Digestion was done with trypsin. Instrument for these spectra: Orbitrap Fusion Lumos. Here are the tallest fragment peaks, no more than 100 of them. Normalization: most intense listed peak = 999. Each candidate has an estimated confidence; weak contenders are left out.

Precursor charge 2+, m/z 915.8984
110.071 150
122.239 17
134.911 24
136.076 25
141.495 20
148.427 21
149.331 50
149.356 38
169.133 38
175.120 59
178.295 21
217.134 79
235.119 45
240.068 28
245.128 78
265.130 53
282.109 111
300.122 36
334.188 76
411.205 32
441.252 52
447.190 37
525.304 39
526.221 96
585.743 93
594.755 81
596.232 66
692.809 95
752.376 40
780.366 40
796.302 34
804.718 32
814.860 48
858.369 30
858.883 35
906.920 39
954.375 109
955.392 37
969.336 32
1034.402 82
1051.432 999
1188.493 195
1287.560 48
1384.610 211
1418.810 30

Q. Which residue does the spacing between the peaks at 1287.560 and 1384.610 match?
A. For a gap of 97.050, the match is proline (P), with residue mass 97.053.

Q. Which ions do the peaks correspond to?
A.
mz,ion
175.120,y1
596.232,y4
796.302,y6
954.375,y8
1051.432,y9
526.221,y9(2+)
1188.493,y10
594.755,y10(2+)
1287.560,y11
1384.610,y12
692.809,y12(2+)
814.860,y14(2+)
858.369,y15(2+)
300.122,b3
447.190,b4
780.366,b7
1034.402,y9-NH3
585.743,y10-H2O(2+)
282.109,b3-H2O
752.376,a7
217.134,int. PF-CO
235.119,int. HP
245.128,int. PF
334.188,int. PVH
441.252,int. PFPV
110.071,H immonium

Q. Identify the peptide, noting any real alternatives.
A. DSPFPVHPGTAEC(+57.02)C(+57.02)TR
How sure: very strong

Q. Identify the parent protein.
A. Vitamin D-binding protein (GC, A0A6J2DNB7), residues 113 to 128.